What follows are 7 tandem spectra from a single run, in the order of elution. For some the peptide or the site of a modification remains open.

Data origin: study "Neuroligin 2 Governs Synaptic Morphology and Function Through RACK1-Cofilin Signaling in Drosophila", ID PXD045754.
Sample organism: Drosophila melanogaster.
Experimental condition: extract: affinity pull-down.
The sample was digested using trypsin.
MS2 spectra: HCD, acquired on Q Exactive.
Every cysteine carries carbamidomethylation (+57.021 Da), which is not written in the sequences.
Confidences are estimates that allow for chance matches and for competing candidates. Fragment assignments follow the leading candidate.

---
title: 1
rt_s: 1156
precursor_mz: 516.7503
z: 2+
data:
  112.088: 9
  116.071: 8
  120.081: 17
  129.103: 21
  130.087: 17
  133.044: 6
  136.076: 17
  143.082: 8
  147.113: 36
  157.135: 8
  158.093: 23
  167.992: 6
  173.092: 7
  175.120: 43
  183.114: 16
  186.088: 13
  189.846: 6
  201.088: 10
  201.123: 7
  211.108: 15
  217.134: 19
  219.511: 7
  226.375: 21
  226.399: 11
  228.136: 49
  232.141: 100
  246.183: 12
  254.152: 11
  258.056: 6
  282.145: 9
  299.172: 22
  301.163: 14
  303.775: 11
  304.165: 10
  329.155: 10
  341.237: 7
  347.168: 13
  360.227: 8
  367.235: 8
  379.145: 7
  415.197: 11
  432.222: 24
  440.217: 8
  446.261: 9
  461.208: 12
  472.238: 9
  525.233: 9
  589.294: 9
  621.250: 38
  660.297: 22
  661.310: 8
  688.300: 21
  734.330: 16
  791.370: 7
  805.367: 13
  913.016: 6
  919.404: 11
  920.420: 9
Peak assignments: y(1) +R at 175.120, y(2) +G at 232.141, y(3) +N(deam) at 347.168, y(4) +N at 461.208, y(5) +C at 621.250, y(6) +I at 734.330, y(7) +A at 805.367, y(8) +N at 919.404, b(2) +IN at 228.136, b(3) +A at 299.172, y(1)-17 at 158.093, b(2)-17 at 211.108, b(3)-17 at 282.145, int. NA at 186.088, R-17 immonium at 112.088, C(cam) immonium at 133.044
Peptide call: INAICNN(deam)GR
Match confidence: 0.99
Precursor neutral mass: 1031.486 Da

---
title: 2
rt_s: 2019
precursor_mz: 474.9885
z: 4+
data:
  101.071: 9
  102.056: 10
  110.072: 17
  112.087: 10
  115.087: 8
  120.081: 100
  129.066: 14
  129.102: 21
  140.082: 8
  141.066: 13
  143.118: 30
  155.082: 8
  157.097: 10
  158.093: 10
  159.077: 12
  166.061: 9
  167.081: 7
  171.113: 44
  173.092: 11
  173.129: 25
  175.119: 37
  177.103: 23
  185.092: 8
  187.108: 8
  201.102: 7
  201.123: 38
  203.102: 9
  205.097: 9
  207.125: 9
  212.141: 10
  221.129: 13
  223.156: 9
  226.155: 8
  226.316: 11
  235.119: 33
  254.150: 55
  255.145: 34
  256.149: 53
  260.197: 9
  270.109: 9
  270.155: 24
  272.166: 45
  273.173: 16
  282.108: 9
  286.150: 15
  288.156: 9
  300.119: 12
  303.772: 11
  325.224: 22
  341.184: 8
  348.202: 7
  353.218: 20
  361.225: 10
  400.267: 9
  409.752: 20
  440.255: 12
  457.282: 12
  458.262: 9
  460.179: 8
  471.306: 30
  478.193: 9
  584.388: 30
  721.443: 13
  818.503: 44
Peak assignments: y(1) +R at 175.119, y(2) +P at 272.166, y(3) +K at 400.267, y(4) +A at 471.306, y(5) +L at 584.388, y(6) +H at 721.443, y(6)^2 at 361.225, y(7) +P at 818.503, y(7)^2 at 409.752, b(2) +AG at 129.066, b(5) +FSD at 478.193, y(1)-17 at 158.093, y(2)-17 at 255.145, b(5)-18 at 460.179, a(2) at 101.071, int. SDP-18 at 282.108, int. SDP at 300.119, int. PHL at 348.202, E immonium at 102.056, H immonium at 110.072, R-17 immonium at 112.087, F immonium at 120.081
Peptide call: AGFSDPSDATEPHLAKPR selected as M+1
Match confidence: 0.99
Organism: Drosophila melanogaster; Precursor neutral mass: 1895.925 Da (M+1 peak)

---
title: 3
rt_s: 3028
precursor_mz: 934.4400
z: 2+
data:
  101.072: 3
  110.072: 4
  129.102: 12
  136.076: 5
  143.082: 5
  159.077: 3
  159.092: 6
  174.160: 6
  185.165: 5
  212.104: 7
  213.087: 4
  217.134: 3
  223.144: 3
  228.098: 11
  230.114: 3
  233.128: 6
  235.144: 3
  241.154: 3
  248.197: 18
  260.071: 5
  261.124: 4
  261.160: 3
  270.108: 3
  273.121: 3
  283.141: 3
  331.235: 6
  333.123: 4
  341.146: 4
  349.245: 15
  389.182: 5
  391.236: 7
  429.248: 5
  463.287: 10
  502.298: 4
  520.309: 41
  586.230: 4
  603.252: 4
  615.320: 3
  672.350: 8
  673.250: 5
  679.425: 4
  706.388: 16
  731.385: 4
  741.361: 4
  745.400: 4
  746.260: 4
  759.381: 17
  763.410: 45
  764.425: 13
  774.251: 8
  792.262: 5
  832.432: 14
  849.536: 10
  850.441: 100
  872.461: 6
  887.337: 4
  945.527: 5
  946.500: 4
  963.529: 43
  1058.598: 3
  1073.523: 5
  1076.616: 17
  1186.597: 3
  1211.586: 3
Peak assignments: y(3) +PFK at 391.236, y(6) +TDV at 706.388, y(1)-18 at 129.102, Q immonium at 101.072
Peptide call: LNCGTLGGEMQTDVPFK selected as M+1
Match confidence: 0.30
Precursor neutral mass: 1866.865 Da (M+1 peak)

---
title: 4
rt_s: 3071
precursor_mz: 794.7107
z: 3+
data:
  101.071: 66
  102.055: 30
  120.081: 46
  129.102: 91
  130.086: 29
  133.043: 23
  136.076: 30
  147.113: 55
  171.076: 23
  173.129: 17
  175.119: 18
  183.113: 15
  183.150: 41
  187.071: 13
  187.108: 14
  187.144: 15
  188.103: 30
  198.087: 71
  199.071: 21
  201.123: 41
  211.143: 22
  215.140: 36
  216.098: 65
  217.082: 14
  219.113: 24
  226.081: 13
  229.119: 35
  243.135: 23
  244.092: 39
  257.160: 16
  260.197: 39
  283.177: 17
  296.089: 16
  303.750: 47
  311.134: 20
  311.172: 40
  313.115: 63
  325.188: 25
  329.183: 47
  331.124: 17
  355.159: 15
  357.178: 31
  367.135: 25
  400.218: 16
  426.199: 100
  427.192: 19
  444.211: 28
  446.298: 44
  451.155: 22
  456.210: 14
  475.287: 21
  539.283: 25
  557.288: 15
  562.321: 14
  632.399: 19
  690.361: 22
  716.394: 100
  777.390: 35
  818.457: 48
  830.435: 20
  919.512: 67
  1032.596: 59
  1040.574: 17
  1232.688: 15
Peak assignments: y(1) +K at 147.113, y(4) +SLQ at 475.287, y(5) +S at 562.321, y(7) +PG at 716.394, y(8) +N at 830.435, y(10) +PL at 1040.574, b(2) +NT at 216.098, b(3) +I at 329.183, b(4) +A at 400.218, y(1)-18 at 129.102, y(1)-17 at 130.086, y(2)-18 at 257.160, b(2)-18 at 198.087, b(2)-17 at 199.071, b(3)-18 at 311.172, a(2) at 188.103, int. PLN at 325.188, Q immonium at 101.071, E immonium at 102.055, F immonium at 120.081, C(cam) immonium at 133.043
Peptide call: NTIAFMETSEGCPLNPGSSLQK selected as M+1
Match confidence: 0.90
Organism: Drosophila melanogaster; Precursor neutral mass: 2381.110 Da (M+1 peak)

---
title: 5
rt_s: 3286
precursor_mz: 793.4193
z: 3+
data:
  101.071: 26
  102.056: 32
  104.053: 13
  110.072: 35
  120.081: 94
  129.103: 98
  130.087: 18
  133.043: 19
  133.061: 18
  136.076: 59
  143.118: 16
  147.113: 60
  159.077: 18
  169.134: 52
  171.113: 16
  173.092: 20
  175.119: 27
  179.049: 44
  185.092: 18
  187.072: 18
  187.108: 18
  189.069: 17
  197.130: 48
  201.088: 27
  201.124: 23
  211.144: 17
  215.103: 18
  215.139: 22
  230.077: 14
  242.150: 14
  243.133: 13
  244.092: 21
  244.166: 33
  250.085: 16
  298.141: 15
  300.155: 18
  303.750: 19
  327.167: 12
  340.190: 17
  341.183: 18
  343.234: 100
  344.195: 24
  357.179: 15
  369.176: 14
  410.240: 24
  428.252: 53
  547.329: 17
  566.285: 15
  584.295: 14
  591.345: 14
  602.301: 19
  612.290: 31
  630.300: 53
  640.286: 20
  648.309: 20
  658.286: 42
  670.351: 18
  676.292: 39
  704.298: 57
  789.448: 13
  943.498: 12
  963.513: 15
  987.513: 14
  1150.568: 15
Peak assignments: y(1) +K at 147.113, y(3) +PV at 343.234, y(5) +GF at 547.329, y(7) +IE at 789.448, y(9) +SS at 963.513, b(3)^2 +ESK at 173.092, b(9) at 987.513, y(1)-18 at 129.103, y(1)-17 at 130.087, y(11)-18^2 at 566.285, b(3)-18 at 327.167, b(6)-18 at 670.351, a(1) at 102.056, int. VAE at 300.155, int. PVF at 344.195, int. LQD at 357.179, Q immonium at 101.071, F immonium at 120.081
Peptide call: ESKPVFVAELQDASSIEGFPVK selected as M+1
Match confidence: 0.85
Organism: Drosophila melanogaster; Precursor neutral mass: 2377.236 Da (M+1 peak)

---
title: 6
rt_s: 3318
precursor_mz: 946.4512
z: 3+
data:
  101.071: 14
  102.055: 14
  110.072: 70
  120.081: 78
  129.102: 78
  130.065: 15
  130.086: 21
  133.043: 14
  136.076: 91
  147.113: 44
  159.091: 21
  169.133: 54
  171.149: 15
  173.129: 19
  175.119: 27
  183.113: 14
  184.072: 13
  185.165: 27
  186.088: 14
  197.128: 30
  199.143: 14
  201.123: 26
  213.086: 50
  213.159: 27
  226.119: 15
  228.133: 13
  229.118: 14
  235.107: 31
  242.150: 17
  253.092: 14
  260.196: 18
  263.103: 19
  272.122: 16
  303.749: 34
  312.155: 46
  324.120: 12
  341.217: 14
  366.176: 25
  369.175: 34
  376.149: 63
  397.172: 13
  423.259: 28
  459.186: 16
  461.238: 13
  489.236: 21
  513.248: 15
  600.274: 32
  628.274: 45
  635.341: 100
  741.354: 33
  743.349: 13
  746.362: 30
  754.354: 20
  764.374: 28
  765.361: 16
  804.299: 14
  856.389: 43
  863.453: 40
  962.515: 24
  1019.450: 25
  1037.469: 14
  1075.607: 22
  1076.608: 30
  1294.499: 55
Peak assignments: y(1) +K at 147.113, y(2) +L at 260.196, y(3) +Y at 423.259, y(5) +PD at 635.341, y(6) +E at 764.374, y(7) +V at 863.453, y(8) +V at 962.515, y(9) +I at 1075.607, b(2) +DF at 263.103, b(5) +IDH at 628.274, b(6) +I at 741.354, b(7) +D at 856.389, b(8) +Y at 1019.450, b(10) +CD at 1294.499, y(1)-18 at 129.102, y(1)-17 at 130.086, y(6)-18 at 746.362, a(2) at 235.107, a(5) at 600.274, int. PV-28 at 169.133, int. VV-28 at 171.149, int. VI-28 at 185.165, int. PV at 197.128, int. VV at 199.143, int. ID-28 at 201.123, int. DP at 213.086, int. VI at 213.159, int. ID at 229.118, int. DH at 253.092, int. VDG at 272.122, int. DPV at 312.155, int. IDH at 366.176, int. PVDG at 369.175, int. PDY at 376.149, int. PDYL at 489.236, int. FIDH at 513.248, E immonium at 102.055, H immonium at 110.072, F immonium at 120.081, C(cam) immonium at 133.043, Y immonium at 136.076, y(9) M+1 at 1076.608
Peptide call: DFIDHIDYCDPVDGVIVVEPDYLK selected as M+1
Match confidence: 0.99
Precursor neutral mass: 2836.332 Da (M+1 peak)

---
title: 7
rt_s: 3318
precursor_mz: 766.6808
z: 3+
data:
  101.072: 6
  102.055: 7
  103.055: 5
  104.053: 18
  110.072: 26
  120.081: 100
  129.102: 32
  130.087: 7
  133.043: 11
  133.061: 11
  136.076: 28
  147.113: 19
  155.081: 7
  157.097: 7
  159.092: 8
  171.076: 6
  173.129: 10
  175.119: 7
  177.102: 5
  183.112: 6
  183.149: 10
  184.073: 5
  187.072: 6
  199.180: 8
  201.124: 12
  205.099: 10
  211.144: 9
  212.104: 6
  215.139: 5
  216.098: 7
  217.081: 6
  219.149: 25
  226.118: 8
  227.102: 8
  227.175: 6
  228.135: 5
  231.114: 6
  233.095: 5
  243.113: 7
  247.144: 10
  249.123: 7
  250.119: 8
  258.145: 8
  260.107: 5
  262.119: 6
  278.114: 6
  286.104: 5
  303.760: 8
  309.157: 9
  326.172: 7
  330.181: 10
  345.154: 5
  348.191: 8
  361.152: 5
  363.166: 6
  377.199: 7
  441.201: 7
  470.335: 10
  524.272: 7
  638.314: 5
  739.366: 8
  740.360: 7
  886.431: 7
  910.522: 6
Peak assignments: y(1) +K at 147.113, y(3) +TE at 377.199, y(4) +F at 524.272, y(5) +N at 638.314, y(6) +T at 739.366, y(7) +F at 886.431, b(2) +FV at 247.144, b(3) +T at 348.191, y(1)-18 at 129.102, y(1)-17 at 130.087, y(2)-18 at 258.145, b(3)-18 at 330.181, a(2) at 219.149, int. PGA at 226.118, int. FTN-18 at 345.154, int. TVC at 361.152, int. FTN at 363.166, E immonium at 102.055, M immonium at 104.053, F immonium at 120.081, C(cam) immonium at 133.043
Peptide call: FVTVCPGATMTDMFTNFTEK selected as M+1
Match confidence: 0.90
Organism: Drosophila melanogaster; Precursor neutral mass: 2297.021 Da (M+1 peak)